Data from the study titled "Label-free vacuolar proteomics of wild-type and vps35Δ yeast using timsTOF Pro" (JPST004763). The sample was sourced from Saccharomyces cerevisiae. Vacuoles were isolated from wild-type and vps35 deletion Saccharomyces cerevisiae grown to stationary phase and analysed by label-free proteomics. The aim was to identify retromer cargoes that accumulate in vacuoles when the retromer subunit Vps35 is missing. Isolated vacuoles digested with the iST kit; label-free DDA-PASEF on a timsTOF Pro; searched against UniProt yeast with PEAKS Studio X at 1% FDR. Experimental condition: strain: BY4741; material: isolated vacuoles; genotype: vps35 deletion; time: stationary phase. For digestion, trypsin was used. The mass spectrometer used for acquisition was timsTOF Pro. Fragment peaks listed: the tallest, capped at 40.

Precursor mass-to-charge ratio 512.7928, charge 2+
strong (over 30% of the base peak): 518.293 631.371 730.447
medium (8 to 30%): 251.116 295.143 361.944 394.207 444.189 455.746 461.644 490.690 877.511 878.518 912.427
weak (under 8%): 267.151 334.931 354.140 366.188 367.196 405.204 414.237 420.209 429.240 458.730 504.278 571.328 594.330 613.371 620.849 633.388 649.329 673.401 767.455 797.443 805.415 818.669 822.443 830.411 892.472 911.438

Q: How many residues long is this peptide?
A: It contains 9 residues.

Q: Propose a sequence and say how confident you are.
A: FFVLLNSGK - almost certain

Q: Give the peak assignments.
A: y7 = 730.447; y6 = 631.371; y5 = 518.293; b2 = 295.143; b3 = 394.207; y8 isotope = 878.518; y8 = 877.511; parent-NH3(2+) = 504.278; y6-H2O = 613.371; a2 = 267.151; y4 = 405.204